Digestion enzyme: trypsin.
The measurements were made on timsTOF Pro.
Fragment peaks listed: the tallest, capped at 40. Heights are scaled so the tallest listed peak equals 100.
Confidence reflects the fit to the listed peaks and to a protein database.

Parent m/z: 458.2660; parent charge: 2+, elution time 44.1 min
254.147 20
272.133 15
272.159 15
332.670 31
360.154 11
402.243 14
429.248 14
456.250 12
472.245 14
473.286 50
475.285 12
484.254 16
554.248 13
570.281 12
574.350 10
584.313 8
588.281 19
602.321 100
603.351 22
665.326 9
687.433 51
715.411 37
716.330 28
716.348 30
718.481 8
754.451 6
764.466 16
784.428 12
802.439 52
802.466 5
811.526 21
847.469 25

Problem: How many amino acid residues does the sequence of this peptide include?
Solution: 8 residues in total.

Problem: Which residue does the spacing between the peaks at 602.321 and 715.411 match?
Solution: The spacing comes out at 113.090. That corresponds to leucine or isoleucine (L/I), residue mass 113.084.

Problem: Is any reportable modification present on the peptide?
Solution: No, none to report.

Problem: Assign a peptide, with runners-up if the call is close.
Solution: LSLEAINR
How sure: 0.99
Competing matches: none in contention

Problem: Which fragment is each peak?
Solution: 272.13 (y2-NH3+), 402.24 (y3+), 456.25 (y4-NH3+), 473.29 (y4+), 584.31 (y5-H2O+), 602.32 (y5+), 715.41 (y6+), 784.43 (y7-H2O+), 802.44 (y7+)

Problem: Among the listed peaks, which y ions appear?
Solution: y3, y4, y5, y6 and y7.

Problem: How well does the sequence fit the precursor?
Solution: Error in ppm: -1.2 (calculated m/z 458.2665).

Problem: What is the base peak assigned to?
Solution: The annotation at m/z 602.321 is y5+, which stands for the last 5 residues (EAINR), charge 1+.